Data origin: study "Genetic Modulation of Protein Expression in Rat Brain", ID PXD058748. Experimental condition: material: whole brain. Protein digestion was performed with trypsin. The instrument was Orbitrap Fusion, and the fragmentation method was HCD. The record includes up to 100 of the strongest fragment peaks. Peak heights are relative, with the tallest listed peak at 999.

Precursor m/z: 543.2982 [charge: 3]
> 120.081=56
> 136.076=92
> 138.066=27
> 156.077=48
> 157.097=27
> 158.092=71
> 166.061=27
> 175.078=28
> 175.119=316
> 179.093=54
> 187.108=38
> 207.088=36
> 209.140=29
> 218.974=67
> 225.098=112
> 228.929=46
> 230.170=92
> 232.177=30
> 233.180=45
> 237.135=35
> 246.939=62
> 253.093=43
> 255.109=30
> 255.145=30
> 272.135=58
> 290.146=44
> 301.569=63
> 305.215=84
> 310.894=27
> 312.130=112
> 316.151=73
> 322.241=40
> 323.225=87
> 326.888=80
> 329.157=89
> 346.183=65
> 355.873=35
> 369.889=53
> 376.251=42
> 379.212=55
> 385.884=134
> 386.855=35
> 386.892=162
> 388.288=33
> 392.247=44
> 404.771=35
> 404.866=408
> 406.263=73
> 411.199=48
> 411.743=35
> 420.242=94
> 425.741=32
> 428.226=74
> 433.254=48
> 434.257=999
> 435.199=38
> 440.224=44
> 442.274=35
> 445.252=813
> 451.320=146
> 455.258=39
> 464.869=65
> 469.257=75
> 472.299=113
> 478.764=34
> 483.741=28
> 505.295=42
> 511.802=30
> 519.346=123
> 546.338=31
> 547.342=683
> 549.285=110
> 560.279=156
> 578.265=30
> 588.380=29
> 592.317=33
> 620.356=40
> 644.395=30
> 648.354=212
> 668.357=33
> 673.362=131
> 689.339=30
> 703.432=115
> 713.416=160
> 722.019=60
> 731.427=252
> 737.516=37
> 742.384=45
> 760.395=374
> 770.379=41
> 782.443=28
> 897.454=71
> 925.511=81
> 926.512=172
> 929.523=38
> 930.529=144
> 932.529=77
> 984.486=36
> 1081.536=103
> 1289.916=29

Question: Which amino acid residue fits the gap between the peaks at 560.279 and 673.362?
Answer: The interval measures 113.083 and matches leucine or isoleucine (L/I), residue mass 113.084.

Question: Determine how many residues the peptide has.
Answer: Residue count: 12.

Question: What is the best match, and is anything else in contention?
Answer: [TMTpro]-EIPSHSLDVGNR
ID confidence: 0.99

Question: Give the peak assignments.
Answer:
int. VG 157.097
y1-NH3 158.092
y1 175.119
int. SH-H2O 207.088
int. SH 225.098
y2-NH3 272.135
intact tag 305.215
int. SHS 312.130
int. SLD 316.151
y3-NH3 329.157
y3 346.183
a1 406.263
b5-H2O^2 425.741
y4-NH3 428.226
b1 434.257
y8-H2O^2 440.224
y4 445.252
b6-H2O^2 469.257
y9-H2O^2 483.741
a2 519.346
b2 547.342
y5 560.279
b8^2 592.317
b3 644.395
y6 673.362
a4 703.432
b4-H2O 713.416
b4 731.427
y7-H2O 742.384
y7 760.395
y8 897.454
y9 984.486
y10 1081.536